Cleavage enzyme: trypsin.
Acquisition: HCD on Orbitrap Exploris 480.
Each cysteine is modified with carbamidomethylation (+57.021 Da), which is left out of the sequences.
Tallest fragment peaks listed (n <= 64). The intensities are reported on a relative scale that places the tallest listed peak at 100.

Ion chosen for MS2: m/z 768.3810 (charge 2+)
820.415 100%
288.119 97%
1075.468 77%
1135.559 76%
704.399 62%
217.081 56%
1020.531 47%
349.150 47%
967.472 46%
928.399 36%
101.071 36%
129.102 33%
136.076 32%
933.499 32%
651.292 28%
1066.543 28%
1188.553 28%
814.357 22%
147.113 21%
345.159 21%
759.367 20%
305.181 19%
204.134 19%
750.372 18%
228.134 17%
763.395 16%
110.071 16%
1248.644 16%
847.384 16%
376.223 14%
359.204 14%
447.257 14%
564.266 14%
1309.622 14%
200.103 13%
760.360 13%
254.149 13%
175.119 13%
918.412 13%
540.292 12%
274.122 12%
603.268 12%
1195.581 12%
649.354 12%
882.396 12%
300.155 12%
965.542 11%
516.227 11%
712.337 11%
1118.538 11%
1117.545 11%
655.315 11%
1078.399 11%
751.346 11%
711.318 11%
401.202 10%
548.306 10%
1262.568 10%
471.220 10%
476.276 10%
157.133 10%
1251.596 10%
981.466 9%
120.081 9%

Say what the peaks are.
| m/z | ion |
|---|---|
| 129.102 | y1-H2O+ |
| 147.113 | y1+ |
| 204.134 | y2+ |
| 217.081 | b2+ |
| 288.119 | b3+ |
| 300.155 | int. DAL |
| 305.181 | y3+ |
| 376.223 | y4+ |
| 401.202 | b4+ |
| 447.257 | y5+ |
| 516.227 | b5+ |
| 548.306 | y6+ |
| 649.354 | y7+ |
| 763.395 | y8+ |
| 820.415 | y9+ |
| 933.499 | y10+ |
| 1020.531 | y11+ |
| 1117.545 | y12-H2O+ |
| 1118.538 | y12-NH3+ |
| 1135.559 | y12+ |
| 1248.644 | y13+ |

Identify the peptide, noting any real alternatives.
TDALDSLGNTTAATGK (0.99)